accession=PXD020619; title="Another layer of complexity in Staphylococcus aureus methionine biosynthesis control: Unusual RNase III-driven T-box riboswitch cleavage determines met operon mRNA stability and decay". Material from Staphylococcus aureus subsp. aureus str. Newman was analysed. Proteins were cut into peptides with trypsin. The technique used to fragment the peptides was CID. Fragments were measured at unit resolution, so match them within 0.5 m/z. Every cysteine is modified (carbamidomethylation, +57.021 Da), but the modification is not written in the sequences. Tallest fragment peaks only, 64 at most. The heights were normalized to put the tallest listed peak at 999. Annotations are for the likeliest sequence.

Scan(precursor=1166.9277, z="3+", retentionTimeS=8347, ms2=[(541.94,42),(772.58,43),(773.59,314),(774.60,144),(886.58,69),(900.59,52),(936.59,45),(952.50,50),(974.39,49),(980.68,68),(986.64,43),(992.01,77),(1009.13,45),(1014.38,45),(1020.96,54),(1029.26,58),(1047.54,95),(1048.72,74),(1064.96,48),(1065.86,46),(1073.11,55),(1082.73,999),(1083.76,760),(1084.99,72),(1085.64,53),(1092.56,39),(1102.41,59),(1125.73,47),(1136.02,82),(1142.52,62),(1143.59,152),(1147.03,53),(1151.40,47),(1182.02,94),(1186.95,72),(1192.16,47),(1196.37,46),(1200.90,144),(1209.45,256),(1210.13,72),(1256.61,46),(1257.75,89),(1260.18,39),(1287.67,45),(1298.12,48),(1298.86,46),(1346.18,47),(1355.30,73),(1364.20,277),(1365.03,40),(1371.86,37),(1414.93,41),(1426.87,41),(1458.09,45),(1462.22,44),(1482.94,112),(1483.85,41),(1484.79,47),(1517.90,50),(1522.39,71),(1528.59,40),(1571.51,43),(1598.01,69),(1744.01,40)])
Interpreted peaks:
773.59 → y(7)
886.58 → y(8) +I
1082.73 → y(10) +PV
541.94 → y(10)^2
1182.02 → y(11) +V
1482.94 → y(14) +GED
1047.54 → y(28)^3
1143.59 → b(10)
1517.90 → b(13) +NLF
952.50 → b(16)^2 +KEE
1009.13 → b(17)^2 +I
1209.45 → b(21)^2
1200.90 → b(21)-NH3^2
1257.75 → b(22)^2 or b(11)
774.60 → y(7) M+1
1083.76 → y(10) M+1
1483.85 → y(14) M+1
Ranking:
  MDLPESQDNLNLFKEEIGEDVPVIPVSTITR - 90%
Modifications: none; Elemental formula: C153H248N38O53S; Monoisotopic mass: 3497.7600 Da; Share of listed intensity explained: 56%; Backbone bonds with an ion: 9 of 30; From protein: GTPase Obg (obg, A6QHI6); Taxon: Staphylococcus aureus